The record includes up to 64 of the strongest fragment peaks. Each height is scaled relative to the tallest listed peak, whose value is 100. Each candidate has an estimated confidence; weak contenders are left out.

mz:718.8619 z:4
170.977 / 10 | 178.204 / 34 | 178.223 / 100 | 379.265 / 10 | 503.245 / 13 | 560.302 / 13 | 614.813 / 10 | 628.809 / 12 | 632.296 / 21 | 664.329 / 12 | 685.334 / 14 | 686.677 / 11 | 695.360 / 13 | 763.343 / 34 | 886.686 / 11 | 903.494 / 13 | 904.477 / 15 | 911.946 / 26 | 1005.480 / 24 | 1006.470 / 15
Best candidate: IKLHQEDNDYINASLIK(+114.04)MEEAQR
Estimated probability: 85%
Modified residues: a diglycine remnant of ubiquitin on K17; Precursor error: -0.0 ppm; Bond coverage: 6 of 22; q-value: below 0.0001; From protein: Tyrosine-protein phosphatase non-receptor type 1 (PTPN1, P18031); Position in protein: 57-79; Organism: Homo sapiens; Residues whose order the peaks leave open: I1-Y10, A13-I16, E19-R23
Fragment ions: 632.30 -> y5; 763.34 -> y6; 1005.48 -> y7; 503.25 -> y7 2+; 695.36 -> y11 2+; 628.81 -> b10 2+; 685.33 -> b11 2+

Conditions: The biological material was derived from Homo sapiens. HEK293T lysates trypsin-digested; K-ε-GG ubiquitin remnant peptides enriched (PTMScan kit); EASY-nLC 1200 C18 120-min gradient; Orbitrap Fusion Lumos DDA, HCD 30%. Sample conditions: strain: HEK293T; material: cells; genotype: mysterin RING finger mutant (H4014N) overexpression; extract: K-ε-GG ubiquitin remnant peptide enrichment. Protein cleavage by trypsin. Run on Orbitrap Fusion Lumos, fragmented with HCD.